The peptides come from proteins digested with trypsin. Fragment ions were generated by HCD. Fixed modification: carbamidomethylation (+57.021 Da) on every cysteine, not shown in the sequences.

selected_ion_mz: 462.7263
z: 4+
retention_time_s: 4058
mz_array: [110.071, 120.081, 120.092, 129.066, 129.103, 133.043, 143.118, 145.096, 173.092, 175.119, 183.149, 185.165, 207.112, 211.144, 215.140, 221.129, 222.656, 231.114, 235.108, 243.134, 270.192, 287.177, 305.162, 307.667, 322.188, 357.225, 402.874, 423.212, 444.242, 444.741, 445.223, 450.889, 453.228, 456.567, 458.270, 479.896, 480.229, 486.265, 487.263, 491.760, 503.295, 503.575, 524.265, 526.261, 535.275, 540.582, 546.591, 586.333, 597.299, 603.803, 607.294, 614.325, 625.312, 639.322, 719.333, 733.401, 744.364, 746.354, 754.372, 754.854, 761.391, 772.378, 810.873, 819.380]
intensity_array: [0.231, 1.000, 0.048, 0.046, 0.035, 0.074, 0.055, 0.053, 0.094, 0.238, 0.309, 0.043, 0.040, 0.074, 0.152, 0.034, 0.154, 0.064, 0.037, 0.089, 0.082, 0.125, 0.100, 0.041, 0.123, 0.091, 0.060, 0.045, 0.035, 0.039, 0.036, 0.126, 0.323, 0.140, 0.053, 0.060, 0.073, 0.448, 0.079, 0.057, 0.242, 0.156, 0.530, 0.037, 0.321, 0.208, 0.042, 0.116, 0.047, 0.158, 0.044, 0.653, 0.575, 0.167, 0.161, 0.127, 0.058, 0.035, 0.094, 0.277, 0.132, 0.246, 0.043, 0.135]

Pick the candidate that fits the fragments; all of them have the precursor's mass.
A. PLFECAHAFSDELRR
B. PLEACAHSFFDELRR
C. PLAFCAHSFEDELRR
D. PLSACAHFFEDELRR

Select B (PLEACAHSFFDELRR). Matches (b and y ions) = 7 for A, 15 for B, 7 for C and 6 for D.

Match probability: 0.99
Peak assignments: 110.071 -> H immonium | 120.081 -> F immonium | 133.043 -> C(cam) immonium | 175.119 -> y1+ | 183.149 -> a2+ | 211.144 -> b2+ | 222.656 -> y3++ | 287.177 -> y4++ | 402.874 -> y9+++ | 479.896 -> y11+++ | 480.229 -> y11+++ 13C | 491.760 -> y7++ | 503.575 -> y12+++ | 535.275 -> y8++ | 546.591 -> y13+++ | 603.803 -> y9++ | 639.322 -> y10++ | 719.333 -> y11++ | 746.354 -> y12-NH3++ | 754.854 -> y12++ | 810.873 -> y13-NH3++ | 819.380 -> y13++